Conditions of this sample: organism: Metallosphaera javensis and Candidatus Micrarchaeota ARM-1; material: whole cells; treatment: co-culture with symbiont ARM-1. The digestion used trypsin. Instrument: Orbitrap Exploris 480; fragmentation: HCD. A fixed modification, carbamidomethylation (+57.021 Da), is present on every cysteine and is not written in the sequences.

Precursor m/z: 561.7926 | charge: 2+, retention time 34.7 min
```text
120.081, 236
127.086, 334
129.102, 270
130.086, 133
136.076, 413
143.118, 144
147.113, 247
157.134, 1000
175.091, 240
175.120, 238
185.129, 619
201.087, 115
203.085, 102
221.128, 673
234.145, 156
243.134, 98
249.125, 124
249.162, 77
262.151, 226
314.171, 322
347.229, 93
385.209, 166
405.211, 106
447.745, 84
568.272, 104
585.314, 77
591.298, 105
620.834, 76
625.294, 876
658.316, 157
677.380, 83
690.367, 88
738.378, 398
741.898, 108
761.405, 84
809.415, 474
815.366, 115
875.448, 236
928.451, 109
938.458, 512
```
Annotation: 136.076 -> imm(Y), 157.134 -> a2, 175.120 -> y1, 185.129 -> b2, 201.087 -> int. EA, 243.134 -> int. LE, 314.171 -> b3, 385.209 -> b4, 405.211 -> y3, 568.272 -> y4, 625.294 -> y5, 738.378 -> y6, 809.415 -> y7, 938.458 -> y8
Best candidate: ALEAIGYTER
Posterior probability: 99%
Alternatives: none
PTMs: none; Precursor mass error: -0.9 ppm; Share of listed intensity explained: 55%; Bond coverage: 7 of 9; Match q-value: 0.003; Residues whose order the peaks leave open: A1-L2, T8-E9